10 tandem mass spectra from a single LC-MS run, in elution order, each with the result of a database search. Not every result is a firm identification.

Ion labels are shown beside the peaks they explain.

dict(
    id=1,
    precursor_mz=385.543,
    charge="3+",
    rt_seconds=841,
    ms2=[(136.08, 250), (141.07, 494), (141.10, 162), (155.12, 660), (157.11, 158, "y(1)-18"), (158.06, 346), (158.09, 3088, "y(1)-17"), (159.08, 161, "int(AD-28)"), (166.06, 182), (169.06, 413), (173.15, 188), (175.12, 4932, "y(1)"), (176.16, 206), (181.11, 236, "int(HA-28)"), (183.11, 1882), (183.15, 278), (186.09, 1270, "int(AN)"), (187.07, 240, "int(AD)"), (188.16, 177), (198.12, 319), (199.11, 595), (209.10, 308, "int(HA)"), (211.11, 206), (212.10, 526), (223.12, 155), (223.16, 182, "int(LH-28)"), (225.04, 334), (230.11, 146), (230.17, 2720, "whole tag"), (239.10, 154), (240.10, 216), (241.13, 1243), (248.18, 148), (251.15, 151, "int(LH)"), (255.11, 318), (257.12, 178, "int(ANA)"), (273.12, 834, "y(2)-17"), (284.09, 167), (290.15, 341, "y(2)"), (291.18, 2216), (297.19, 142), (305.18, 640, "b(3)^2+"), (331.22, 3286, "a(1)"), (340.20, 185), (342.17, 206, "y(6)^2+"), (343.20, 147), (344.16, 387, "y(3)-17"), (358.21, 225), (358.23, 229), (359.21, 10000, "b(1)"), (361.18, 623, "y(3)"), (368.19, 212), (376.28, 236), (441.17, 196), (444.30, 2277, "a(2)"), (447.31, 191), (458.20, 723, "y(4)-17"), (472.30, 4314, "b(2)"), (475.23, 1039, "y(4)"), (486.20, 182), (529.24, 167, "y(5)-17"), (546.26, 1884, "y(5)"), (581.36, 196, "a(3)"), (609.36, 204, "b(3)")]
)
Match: [TMT6plex]-ELHANADR (confidence 99%)
Elemental formula: C45[13C]4H80N15[15N]O16
Cleavages seen: 7 of 7
Organism: Mus musculus
Precursor neutral mass: 1153.607 Da
Specificity: one end was not made by the enzyme

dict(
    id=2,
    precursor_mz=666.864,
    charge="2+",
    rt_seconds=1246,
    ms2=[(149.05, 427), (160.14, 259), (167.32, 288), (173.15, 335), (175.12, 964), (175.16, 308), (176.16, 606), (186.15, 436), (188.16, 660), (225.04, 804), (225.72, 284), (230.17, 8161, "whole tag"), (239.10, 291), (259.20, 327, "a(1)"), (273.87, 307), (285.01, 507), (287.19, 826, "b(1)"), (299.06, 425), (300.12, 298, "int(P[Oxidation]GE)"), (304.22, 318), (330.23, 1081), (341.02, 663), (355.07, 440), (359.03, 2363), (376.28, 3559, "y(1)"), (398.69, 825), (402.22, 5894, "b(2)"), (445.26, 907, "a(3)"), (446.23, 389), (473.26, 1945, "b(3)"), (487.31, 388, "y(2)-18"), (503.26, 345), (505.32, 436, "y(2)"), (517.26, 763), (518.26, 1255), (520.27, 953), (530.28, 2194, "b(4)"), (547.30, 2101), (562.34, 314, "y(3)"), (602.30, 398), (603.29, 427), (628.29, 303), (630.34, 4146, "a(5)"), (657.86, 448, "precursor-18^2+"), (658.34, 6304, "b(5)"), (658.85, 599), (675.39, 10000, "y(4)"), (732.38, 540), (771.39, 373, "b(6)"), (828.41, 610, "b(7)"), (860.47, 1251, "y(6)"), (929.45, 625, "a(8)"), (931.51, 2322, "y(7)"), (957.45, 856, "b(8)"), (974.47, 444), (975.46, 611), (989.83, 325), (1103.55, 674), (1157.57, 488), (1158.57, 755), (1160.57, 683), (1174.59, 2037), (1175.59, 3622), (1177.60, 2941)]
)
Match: [TMT6plex]-GDAGQP[Oxidation]GEK[TMT6plex] (confidence 90%)
Elemental formula: C50[13C]8H95N13[15N]2O20
Cleavages seen: 8 of 8
Organism: Mus musculus
Precursor neutral mass: 1331.713 Da

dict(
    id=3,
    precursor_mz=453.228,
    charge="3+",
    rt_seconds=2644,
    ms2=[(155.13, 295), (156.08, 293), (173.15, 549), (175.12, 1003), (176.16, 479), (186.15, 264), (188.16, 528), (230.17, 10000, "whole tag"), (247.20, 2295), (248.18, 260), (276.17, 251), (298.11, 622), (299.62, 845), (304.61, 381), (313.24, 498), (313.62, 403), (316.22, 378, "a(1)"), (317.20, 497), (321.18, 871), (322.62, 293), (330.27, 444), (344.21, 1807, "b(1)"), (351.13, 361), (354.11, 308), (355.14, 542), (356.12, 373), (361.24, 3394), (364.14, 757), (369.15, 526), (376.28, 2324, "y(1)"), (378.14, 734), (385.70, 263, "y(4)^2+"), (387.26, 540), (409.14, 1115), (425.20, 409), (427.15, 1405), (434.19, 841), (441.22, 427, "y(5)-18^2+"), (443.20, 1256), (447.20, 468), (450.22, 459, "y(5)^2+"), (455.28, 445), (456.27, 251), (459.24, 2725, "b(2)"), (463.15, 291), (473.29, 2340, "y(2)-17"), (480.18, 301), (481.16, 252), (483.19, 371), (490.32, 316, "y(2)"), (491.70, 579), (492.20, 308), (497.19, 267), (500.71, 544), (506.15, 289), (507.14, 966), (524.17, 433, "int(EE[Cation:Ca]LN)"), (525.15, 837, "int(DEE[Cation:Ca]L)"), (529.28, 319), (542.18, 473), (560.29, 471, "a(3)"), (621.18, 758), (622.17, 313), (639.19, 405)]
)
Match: [TMT6plex]-NDEELNK[TMT6plex] with a calcium ion in place of two protons (+37.947 Da); the site is not settled (confidence 90%)
Precursor neutral mass: 1356.662 Da

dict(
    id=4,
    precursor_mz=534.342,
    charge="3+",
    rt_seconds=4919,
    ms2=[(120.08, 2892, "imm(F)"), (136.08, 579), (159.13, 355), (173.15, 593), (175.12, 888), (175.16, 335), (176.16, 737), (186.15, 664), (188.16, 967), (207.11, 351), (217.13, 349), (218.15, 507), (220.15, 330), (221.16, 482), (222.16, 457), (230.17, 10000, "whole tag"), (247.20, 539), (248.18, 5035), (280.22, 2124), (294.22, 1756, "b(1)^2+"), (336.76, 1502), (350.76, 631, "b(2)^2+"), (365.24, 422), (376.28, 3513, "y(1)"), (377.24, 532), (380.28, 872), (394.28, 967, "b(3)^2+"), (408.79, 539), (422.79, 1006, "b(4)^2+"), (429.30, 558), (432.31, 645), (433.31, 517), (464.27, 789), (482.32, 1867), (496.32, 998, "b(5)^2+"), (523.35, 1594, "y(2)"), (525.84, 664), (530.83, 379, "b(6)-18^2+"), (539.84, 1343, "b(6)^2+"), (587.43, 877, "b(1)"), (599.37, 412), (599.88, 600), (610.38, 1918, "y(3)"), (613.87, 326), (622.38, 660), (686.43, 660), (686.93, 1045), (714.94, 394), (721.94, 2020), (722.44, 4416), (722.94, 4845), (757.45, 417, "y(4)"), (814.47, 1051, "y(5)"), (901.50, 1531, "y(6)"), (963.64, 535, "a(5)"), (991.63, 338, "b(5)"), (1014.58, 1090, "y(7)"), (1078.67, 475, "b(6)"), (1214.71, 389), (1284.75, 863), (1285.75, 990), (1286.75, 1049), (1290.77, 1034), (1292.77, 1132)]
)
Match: [TMT6plex]-K[TMT6plex]LSGFSFK[TMT6plex] (confidence 99%)
Elemental formula: C68[13C]12H128N13[15N]3O17
Cleavages seen: 7 of 7
Organism: Mus musculus
Precursor neutral mass: 1600.004 Da
Specificity: one end was not made by the enzyme

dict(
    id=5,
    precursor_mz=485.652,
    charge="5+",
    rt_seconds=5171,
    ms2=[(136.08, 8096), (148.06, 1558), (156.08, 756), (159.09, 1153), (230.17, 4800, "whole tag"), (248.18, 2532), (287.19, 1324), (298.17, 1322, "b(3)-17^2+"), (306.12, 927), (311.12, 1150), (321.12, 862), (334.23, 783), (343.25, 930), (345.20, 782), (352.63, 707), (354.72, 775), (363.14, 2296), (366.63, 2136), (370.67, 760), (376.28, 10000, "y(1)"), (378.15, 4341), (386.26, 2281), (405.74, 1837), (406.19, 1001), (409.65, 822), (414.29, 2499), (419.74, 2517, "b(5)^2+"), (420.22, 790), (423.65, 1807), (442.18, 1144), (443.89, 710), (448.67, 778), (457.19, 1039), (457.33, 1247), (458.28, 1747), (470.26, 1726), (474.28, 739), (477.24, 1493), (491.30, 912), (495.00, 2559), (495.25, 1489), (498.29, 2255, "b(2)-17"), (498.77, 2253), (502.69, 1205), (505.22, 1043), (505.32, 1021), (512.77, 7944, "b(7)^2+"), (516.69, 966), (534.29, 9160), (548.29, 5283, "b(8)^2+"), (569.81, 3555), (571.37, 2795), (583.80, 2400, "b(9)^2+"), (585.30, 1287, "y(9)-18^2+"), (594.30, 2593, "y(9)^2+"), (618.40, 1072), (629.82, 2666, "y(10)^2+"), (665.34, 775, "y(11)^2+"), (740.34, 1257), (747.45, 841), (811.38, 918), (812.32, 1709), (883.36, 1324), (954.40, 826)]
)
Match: [TMT6plex]-ERPPEEGAAAGLQGFGVDK[TMT6plex] with a calcium ion in place of two protons (+37.947 Da); the site is not settled (confidence 40%); else something unlisted (confidence 60%)
Precursor neutral mass: 2423.224 Da

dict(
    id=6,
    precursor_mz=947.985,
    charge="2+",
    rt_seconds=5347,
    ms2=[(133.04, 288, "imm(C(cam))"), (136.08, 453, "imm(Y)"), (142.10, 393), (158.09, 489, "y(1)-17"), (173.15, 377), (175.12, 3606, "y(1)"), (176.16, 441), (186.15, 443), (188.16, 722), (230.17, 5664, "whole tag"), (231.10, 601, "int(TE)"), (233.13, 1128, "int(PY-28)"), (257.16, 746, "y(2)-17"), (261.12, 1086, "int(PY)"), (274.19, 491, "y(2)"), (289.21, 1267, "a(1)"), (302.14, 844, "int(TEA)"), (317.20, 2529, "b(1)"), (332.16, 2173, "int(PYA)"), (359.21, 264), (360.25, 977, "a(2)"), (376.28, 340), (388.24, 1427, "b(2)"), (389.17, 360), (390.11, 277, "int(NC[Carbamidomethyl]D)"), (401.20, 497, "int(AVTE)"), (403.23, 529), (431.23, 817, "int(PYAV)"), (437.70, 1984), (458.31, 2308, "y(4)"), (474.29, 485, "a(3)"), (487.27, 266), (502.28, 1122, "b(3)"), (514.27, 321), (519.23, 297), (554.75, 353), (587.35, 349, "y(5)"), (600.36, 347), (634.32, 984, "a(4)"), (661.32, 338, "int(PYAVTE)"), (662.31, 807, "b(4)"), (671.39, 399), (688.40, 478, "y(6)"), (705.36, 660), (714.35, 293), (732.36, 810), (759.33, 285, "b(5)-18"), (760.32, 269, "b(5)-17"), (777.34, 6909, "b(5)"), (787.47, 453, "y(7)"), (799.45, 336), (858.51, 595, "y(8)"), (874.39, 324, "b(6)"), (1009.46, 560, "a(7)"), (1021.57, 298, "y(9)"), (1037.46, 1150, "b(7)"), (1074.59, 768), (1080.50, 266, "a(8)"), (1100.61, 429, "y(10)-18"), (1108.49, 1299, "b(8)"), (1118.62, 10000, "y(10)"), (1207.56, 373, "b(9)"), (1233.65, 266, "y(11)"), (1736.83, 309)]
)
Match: [TMT6plex]-SANC[Carbamidomethyl]DPYAVTEAIVR (confidence 99%)
Elemental formula: C78[13C]4H132N21[15N]O27S
Cleavages seen: 13 of 14
Precursor neutral mass: 1893.955 Da
Specificity: one end was not made by the enzyme

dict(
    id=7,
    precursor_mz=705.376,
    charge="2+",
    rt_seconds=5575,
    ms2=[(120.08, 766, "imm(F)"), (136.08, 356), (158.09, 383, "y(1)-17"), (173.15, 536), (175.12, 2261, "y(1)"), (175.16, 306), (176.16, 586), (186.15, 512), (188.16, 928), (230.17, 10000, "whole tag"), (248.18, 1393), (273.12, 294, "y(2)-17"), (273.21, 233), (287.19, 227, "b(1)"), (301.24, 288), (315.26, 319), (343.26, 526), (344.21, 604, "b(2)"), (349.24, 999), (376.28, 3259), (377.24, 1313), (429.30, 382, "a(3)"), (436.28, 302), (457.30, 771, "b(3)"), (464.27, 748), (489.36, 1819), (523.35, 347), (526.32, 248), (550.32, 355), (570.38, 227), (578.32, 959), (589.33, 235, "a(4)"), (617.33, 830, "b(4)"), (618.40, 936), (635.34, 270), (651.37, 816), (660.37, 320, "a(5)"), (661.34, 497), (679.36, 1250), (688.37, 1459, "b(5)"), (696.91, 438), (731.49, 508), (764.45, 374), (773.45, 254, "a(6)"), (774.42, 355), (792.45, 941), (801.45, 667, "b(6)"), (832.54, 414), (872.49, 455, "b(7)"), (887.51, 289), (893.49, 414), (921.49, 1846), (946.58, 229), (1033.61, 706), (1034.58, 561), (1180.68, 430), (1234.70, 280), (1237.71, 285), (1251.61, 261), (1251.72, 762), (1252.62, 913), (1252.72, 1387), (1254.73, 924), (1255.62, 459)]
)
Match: [TMT6plex]-GGLC[Carbamidomethyl]ALATFDR (confidence 99%)
Elemental formula: C58[13C]4H101N16[15N]O18S
Cleavages seen: 8 of 10
Organism: Mus musculus
Precursor neutral mass: 1408.737 Da
Specificity: one end was not made by the enzyme

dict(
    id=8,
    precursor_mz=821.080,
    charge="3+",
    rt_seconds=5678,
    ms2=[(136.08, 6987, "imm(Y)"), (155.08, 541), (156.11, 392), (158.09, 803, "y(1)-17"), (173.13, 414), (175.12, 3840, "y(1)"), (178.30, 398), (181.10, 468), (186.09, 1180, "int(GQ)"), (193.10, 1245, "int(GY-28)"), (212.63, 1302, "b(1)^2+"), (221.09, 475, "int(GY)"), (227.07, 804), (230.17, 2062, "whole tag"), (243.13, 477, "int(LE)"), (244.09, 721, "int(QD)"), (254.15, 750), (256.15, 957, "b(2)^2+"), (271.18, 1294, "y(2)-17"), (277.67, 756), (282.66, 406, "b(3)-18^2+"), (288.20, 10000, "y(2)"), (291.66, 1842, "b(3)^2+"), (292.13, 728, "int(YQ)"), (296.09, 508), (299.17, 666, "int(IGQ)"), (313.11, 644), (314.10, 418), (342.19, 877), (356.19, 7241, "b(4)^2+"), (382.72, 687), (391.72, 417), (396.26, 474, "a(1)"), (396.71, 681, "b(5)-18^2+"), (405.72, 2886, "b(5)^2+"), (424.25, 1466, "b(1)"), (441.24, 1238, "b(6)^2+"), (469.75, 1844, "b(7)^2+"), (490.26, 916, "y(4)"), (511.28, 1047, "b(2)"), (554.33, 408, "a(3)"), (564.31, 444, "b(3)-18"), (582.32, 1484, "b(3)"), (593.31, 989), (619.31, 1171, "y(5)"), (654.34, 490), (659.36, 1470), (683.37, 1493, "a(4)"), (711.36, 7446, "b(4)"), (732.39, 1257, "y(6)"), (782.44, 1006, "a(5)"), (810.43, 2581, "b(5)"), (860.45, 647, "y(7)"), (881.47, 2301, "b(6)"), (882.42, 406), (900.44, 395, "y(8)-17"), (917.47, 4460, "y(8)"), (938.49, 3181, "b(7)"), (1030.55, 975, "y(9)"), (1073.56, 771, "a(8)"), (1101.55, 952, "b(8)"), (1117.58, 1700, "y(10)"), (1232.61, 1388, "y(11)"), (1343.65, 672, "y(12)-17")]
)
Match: [TMT6plex]-H[Carbamidomethyl]SAEVAGYQDSIGQLESDLR (confidence 90%)
Elemental formula: C101[13C]4H166N29[15N]O38
Cleavages seen: 18 of 19
Organism: Mus musculus
Precursor neutral mass: 2460.218 Da

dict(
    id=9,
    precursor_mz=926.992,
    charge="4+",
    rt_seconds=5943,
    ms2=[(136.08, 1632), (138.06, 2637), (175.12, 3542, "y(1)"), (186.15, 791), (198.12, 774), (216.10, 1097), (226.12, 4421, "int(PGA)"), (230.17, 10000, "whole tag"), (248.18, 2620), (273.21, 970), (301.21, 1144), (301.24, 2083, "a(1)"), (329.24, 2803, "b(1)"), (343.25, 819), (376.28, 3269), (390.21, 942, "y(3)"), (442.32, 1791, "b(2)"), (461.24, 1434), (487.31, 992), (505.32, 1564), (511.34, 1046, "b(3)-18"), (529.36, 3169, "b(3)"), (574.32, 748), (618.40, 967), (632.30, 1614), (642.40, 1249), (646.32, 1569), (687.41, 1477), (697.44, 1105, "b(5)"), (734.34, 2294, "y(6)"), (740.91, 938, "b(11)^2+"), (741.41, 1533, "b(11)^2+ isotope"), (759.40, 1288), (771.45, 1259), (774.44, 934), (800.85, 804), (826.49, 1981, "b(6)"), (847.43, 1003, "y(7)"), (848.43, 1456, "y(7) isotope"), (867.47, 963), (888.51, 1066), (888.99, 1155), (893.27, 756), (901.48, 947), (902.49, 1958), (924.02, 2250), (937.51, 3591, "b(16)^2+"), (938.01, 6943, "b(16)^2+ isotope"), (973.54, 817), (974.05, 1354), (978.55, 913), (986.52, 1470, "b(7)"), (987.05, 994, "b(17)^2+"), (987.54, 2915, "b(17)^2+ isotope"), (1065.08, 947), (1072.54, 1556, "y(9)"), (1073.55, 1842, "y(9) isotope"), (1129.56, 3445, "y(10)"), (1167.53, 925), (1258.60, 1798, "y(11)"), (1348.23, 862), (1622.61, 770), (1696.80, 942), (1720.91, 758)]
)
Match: [TMT6plex]-VLSPAEC[Carbamidomethyl]PQLRPPGAAVATTSLEGPQLSQESQR via the M+1 peak (confidence 99%)
Elemental formula: C155[13C]4H264N45[15N]O53S
Cleavages seen: 16 of 32
Organism: Mus musculus
Precursor neutral mass: 3703.939 Da (M+1 peak)

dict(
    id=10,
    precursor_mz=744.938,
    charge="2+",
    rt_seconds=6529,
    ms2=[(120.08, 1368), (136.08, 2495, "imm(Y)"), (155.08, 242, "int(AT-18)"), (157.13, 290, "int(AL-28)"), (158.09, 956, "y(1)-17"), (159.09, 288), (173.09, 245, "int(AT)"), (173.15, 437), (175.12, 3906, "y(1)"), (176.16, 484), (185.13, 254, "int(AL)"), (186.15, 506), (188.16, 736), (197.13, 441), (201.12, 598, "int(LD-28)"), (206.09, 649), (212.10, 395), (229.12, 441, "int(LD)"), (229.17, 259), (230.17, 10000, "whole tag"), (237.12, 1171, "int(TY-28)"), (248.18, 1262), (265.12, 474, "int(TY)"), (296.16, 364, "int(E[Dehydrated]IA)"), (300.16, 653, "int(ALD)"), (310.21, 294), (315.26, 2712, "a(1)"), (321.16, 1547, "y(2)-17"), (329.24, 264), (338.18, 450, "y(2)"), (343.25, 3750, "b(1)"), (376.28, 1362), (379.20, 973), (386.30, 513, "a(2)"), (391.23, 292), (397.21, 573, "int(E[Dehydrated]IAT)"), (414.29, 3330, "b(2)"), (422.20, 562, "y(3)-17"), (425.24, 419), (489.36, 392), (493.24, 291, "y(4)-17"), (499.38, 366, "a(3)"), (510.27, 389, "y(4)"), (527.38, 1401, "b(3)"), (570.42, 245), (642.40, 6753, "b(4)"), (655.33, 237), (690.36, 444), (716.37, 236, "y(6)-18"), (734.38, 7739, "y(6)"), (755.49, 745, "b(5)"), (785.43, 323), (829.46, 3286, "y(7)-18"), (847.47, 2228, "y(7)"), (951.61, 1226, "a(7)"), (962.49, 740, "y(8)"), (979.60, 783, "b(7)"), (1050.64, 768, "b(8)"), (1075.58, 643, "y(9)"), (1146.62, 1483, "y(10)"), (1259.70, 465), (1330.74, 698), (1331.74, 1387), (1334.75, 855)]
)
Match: [TMT6plex]-LALDIE[Dehydrated]IATYR (confidence 70%); else [TMT6plex]-LALDLE[Dehydrated]IATYR (confidence 20%)
These differ only by I and L, which have the same mass.
Precursor neutral mass: 1487.861 Da

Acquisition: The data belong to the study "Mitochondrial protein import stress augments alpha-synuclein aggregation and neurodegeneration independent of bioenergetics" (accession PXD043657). The biological material was derived from Mus musculus. Experimental condition: material: spinal cord, Triton X-100 insoluble fraction; extract: 0.5% Triton X-100 insoluble fraction. Digest: trypsin. MS used: Orbitrap Fusion Lumos.